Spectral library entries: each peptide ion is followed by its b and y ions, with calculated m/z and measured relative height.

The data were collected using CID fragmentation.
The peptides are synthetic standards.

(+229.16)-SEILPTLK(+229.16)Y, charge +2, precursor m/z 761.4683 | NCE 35
317.2022	4	b1
446.2448	29	b2
539.3391	13	y2
559.3289	42	b3
652.4232	6	y3
670.9313	51	b8++
672.4130	67	b4
753.4708	3	y4
850.5236	100	y5
870.5134	6	b6
963.6076	33	y6
983.5975	5	b7
1076.6917	18	y7
1205.7343	6	y8

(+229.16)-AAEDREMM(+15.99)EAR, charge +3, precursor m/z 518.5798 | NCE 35
175.1190	8	y1
246.1561	83	y2
451.2325	8	b6++
469.7128	50	y7++
501.2870	92	b3
527.2263	50	y8++
616.3140	25	b4
654.7917	100	b9++
690.3102	33	b10++

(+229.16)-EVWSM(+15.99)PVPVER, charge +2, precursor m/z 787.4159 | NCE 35
300.1792	1	y5++
304.1616	4	y2
359.2128	78	b1
403.2299	2	y3
422.2233	2	y7++
458.2812	84	b2
465.7393	2	y8++
500.2827	69	y4
599.3511	7	y5
608.3132	4	y10++
644.3605	52	b3
696.4039	100	y6
731.3926	47	b4
843.4393	19	y7
878.4280	57	b5
930.4713	34	y8
975.4807	5	b6
1074.5492	86	b7
1116.5507	55	y9
1171.6019	4	b8
1215.6190	46	y10
1270.6703	9	b9
1399.7129	43	b10

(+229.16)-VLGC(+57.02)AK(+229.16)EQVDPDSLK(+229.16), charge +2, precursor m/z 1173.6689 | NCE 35
376.2757	5	y1
442.3227	1	b2
489.3598	3	y2
576.3918	33	y3
659.3748	1	b4
672.8891	2	b8++
691.4188	1	y4
730.4119	2	b5
779.9368	16	b10++
788.4716	83	y5
828.4632	1	b11++
885.9767	9	b12++
903.4985	7	y6
929.4927	1	b13++
953.0112	3	y13++
1002.5669	2	y7
1009.5533	6	y14++
1087.6698	7	b6
1130.6255	3	y8
1216.7124	9	b7
1259.6681	3	y9
1344.7710	5	b8
1443.8394	9	b9
1558.8663	100	b10
1616.9259	1	y10
1770.9460	17	b12
1905.0151	2	y13
1971.0621	1	b14

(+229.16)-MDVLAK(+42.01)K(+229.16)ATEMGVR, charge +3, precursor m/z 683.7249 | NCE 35
231.6283	1	y4++
274.1874	2	y2
331.2088	4	y3
361.2107	6	b1
462.2493	46	y4
465.2700	3	b6++
476.2376	60	b2
560.8209	10	y8++
575.3060	25	b3
591.2919	8	y5
643.8990	49	b7++
645.8737	17	y9++
688.3901	11	b4
692.3396	10	y6
729.9413	14	b9++
737.9343	11	y11++
759.4272	13	b5
763.3767	24	y7
787.4685	99	y12++
794.4626	100	b10++
844.9820	27	y13++
859.9829	32	b11++
888.4937	74	b12++
929.5328	16	b6
938.0278	49	b13++
1120.6346	4	y8
1290.7401	1	y9
1361.7772	3	y10